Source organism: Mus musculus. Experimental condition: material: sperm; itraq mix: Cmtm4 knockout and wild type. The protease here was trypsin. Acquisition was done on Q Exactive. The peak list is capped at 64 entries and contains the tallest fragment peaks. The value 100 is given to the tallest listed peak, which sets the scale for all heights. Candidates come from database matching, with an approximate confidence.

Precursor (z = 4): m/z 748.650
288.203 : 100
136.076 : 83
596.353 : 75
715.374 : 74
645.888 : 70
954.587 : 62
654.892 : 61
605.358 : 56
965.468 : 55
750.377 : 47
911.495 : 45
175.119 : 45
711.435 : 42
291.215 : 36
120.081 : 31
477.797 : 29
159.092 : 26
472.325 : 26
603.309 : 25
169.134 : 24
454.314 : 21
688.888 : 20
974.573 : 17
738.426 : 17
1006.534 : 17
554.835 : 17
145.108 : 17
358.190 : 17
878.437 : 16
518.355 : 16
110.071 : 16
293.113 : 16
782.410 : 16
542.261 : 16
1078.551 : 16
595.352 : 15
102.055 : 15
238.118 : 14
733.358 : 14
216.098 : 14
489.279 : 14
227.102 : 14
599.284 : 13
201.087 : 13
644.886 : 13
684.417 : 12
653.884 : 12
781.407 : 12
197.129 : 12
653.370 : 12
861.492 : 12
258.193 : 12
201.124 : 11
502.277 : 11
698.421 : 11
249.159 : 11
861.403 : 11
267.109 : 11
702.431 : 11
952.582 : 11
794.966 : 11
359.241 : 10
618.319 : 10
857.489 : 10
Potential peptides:
- (+144.10)-TK(+144.10)PPLEPGTVLYEAELSQFAEDIR | confident
Modified residues: an iTRAQ 4-plex tag on the N-terminus and an iTRAQ 4-plex tag on K2; Chemical formula: C130[13C]6H215N31[15N]2O42; Matched intensity: 61%; Bonds covered: 14 of 23; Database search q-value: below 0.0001; Protein: Protein Niban 1 (Niban1, Q3UW53); Protein positions: 61-84; Precursor neutral mass: 2990.571 Da; Stretches of unproven order: T1-K2, P3-E6, P7-G8, Y12-E13, A14-E15, A20-D22
Ion assignments: 175.119 (y1+) | 288.203 (y2+) | 603.309 (y5+) | 750.377 (y6+) | 878.437 (y7+) | 965.468 (y8+) | 1078.551 (y9+) | 518.355 (b2+) | 954.587 (b6+) | 477.797 (b6++) | 554.835 (b8++) | 605.358 (b9++) | 654.892 (b10++) | 711.435 (b11++) | 857.489 (b13++) | 733.358 (y6-NH3+) | 861.403 (y7-NH3+) | 596.353 (b9-H2O++) | 645.888 (b10-H2O++) | 702.431 (b11-H2O++) | 201.087 (internal-EA) | 201.124 (internal-TV) | 216.098 (internal-SQ) | 227.102 (internal-EP) | 293.113 (internal-YE) | 102.055 (imm E) | 120.081 (imm F) | 136.076 (imm Y) | 145.108 (whole tag)